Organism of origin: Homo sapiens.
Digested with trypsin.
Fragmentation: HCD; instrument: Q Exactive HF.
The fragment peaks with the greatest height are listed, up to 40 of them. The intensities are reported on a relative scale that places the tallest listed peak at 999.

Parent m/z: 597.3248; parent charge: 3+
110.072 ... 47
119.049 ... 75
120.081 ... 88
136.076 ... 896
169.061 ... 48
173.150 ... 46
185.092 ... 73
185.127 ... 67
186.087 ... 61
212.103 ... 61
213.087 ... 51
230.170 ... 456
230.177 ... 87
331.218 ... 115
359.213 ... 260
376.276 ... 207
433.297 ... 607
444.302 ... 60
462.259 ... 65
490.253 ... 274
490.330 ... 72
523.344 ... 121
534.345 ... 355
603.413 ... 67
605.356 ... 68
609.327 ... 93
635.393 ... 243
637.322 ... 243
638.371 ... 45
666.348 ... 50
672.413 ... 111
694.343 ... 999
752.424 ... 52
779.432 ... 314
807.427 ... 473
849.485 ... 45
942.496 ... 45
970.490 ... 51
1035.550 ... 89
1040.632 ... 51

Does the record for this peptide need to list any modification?
Yes. Modification list: a TMT 6/10/11-plex tag on the N-terminus and a TMT 6/10/11-plex tag on K12.

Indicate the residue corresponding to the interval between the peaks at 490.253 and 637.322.
Measured gap 147.069 versus residue mass 147.068: a match to phenylalanine (F).

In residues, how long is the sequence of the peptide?
It contains 12 residues.

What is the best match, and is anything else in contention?
[TMT6plex]-EMFGLYGQTTGK[TMT6plex]
Posterior probability: 0.99
Could also be: none

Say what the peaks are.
{"376.276": "y1", "433.297": "y2", "534.345": "y3", "635.393": "y4", "359.213": "b1", "490.253": "b2", "637.322": "b3", "694.343": "b4", "807.427": "b5", "970.490": "b6", "331.218": "a1", "462.259": "a2", "609.327": "a3", "666.348": "a4", "779.432": "a5", "942.496": "a6", "186.087": "GQ internal", "120.081": "F immonium", "136.076": "Y immonium", "230.170": "cleaved tag"}

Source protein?
Small COPII coat GTPase SAR1B (SAR1B, Q9Y6B6), residues 149 to 160.